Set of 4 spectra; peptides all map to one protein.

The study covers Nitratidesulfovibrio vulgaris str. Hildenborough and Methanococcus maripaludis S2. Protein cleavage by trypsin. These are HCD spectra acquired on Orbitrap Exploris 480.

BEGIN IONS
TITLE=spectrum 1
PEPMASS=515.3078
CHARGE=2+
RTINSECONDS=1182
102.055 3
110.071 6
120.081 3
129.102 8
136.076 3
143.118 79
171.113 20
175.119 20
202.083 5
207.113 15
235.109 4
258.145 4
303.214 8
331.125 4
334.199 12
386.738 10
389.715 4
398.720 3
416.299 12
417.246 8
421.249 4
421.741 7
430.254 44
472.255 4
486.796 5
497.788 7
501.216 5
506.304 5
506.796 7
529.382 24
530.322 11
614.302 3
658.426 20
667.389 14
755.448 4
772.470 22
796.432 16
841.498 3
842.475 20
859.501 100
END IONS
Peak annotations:
  102.06 E immonium
  143.12 a2
  171.11 b2
  175.12 y1
  202.08 internal SN
  258.15 b3
  303.21 y2
  331.13 internal SNE
  386.74 y6++
  416.30 y3
  421.25 y7-H2O++
  421.74 y7-NH3++
  430.25 y7++
  486.80 y8++
  506.30 precursor-H2O++
  506.80 precursor-NH3++
  529.38 y4
  658.43 y5
  755.45 y6-NH3
  772.47 y6
  841.50 y7-H2O
  842.48 y7-NH3
  859.50 y7
Candidate peptides:
1) GISNELIKR - 99%

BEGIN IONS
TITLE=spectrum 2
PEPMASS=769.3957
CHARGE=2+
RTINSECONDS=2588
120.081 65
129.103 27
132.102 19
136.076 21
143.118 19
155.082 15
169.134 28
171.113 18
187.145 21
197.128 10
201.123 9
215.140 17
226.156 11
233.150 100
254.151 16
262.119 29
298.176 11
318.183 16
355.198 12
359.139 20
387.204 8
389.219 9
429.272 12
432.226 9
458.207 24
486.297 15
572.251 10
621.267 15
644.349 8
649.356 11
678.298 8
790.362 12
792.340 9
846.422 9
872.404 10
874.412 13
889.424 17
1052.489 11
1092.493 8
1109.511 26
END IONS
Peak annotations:
  120.08 F immonium
  132.10 y1
  136.08 Y immonium
  143.12 a2
  155.08 internal GP
  169.13 internal PV-CO
  171.11 b2
  197.13 internal PV
  201.12 internal VT
  215.14 y2-H2O
  233.15 y2
  254.15 internal GPV
  262.12 internal FN
  298.18 internal PVT
  318.18 b3
  355.20 internal GPVT
  359.14 internal PNM(+15.99)
  429.27 y4
  432.23 b4
  458.21 internal PNM(+15.99)V
  486.30 y5
  621.27 internal PNM(+15.99)VY
  649.36 y6
  790.36 b7
  872.40 b8-NH3
  889.42 b8
  1052.49 b9
  1092.49 b10-NH3
  1109.51 b10
Candidate peptides:
1) GIFNPNM(+15.99)VYGPVTI - 85%
2) GIFNP(+15.99)NMVYGPVTI - 10%
The fragments leave the site open.

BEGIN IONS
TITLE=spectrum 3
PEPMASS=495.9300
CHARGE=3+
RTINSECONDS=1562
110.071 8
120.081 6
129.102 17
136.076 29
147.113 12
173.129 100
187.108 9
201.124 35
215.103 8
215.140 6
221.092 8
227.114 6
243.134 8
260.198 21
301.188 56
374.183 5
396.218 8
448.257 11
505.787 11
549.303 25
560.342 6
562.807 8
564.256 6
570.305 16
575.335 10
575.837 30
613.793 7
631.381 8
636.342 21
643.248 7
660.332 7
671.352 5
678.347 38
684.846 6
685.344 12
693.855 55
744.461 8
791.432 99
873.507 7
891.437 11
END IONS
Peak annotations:
  110.07 H immonium
  120.08 F immonium
  129.10 y1-H2O
  147.11 y1
  187.11 a2
  215.10 b2
  260.20 y2
  505.79 y9++
  560.34 y5
  562.81 y10++
  613.79 b11++
  631.38 y6
  636.34 y11++
  684.85 y12-H2O++
  685.34 y12-NH3++
  693.86 y12++
  744.46 y7
  873.51 y8
Candidate peptides:
1) VDFNHELAGKDLK - 99%

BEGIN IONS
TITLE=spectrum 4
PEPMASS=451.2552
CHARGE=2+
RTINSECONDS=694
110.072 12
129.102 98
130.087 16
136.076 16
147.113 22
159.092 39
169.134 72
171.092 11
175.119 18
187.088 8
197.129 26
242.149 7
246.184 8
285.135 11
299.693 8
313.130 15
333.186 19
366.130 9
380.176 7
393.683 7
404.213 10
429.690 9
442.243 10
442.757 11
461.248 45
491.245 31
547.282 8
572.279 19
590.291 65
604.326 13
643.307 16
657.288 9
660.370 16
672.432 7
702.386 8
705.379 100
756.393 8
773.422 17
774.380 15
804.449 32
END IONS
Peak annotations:
  129.10 y1-H2O
  130.09 y1-NH3
  147.11 y1
  169.13 a2
  197.13 b2
  404.21 y4
  491.25 y5
  604.33 y6
  705.38 y7
  804.45 y8
Candidate peptides:
1) PVTISAGEK - 99%

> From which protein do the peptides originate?
peptidylprolyl isomerase (slyD, Q6LZQ2, Methanococcus maripaludis).

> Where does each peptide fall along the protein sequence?
GIFNPNMVYGPVTI (32-45), PVTISAGEK (42-50), VDFNHELAGKDLK (127-139), GISNELIKR (200-208).

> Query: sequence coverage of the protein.
That is 41 of 228 residues, so 18%.